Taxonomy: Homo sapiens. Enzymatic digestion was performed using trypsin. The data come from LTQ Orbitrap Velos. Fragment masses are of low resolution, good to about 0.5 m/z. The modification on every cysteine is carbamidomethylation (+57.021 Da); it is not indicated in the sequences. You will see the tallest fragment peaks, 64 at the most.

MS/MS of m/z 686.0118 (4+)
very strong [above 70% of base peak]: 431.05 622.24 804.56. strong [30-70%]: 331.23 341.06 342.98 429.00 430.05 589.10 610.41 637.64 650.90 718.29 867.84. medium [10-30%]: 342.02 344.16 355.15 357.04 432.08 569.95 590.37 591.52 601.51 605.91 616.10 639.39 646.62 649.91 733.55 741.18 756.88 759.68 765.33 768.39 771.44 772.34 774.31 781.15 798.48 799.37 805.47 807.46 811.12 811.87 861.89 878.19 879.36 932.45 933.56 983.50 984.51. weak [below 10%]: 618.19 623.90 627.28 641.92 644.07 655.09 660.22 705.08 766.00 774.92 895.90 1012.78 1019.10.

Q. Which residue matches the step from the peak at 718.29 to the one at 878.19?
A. The gap is 159.90, which matches cysteine (C) with carbamidomethylation, residue mass 160.03.

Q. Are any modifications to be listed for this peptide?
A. No, there is none to report.

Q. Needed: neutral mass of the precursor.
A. 2740.018 Da [(m/z − 1.00728) × 4].

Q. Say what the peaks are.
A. 331.23 -> y3 +PSK, 590.37 -> y5 +CV, 718.29 -> y6 +Q, 878.19 -> y7 +C, 983.50 -> y15++, 1019.10 -> y16++ +A, 431.05 -> b4, 705.08 -> b6 +NC, 867.84 -> b14++, 932.45 -> b15++ +E, 622.24 -> b15+++, 804.56 -> b19+++, 357.04 -> b3-NH3, 432.08 -> b4 iso1

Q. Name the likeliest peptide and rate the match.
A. RCGGNCACCLHNCNECQCVPSK (almost certain)

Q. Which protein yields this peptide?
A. Platelet-derived growth factor C (PDGFC, Q9NRA1), residues 279 to 300.

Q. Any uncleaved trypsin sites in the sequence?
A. 1; cleavage was missed after R1.

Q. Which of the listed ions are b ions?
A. b4, b6, b14, b15 and b19.